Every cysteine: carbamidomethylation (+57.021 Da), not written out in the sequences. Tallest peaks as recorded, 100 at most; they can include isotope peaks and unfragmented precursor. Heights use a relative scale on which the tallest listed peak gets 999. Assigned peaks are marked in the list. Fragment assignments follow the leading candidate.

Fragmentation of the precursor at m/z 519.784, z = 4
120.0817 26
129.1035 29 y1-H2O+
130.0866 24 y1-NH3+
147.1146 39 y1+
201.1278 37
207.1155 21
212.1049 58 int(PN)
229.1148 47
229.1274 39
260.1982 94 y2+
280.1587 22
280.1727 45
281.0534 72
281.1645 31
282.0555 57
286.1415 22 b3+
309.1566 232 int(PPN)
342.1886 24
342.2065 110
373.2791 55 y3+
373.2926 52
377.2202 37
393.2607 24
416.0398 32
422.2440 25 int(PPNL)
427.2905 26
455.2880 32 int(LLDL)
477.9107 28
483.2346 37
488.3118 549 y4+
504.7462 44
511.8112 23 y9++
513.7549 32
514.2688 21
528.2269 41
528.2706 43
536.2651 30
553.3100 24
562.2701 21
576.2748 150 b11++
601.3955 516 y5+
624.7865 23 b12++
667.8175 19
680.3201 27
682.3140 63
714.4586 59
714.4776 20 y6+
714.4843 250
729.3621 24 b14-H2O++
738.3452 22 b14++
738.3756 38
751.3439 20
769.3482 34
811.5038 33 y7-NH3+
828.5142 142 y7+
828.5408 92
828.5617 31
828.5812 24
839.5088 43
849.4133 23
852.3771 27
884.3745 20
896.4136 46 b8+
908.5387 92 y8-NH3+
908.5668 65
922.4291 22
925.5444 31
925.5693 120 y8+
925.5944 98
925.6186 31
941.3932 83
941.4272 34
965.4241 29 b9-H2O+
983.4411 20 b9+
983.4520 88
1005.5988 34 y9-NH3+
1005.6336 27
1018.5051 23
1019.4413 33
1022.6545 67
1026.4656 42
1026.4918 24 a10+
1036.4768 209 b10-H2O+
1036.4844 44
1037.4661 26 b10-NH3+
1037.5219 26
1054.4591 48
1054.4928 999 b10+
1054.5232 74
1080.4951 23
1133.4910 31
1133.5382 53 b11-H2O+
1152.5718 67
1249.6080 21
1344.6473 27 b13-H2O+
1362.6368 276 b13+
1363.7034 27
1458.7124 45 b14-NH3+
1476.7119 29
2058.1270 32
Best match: LGDKHETDSAPPNLLDLLK (confidence 99%)
Formula: C91H150N24O31
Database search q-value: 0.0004
Species: Strongyloides stercoralis
Observed mass: 2075.107 Da
Order not shown by the fragments: L1-D3, K4-D8

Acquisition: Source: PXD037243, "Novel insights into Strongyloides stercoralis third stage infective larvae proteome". Derived from Strongyloides stercoralis. Sample conditions: material: infective third-stage larvae (iL3); time: 3 days agar plate culture; extract: RapiGest SF in TEAB lysate, tryptic digest. Proteins were proteolysed with trypsin. Data were collected on TripleTOF 5600.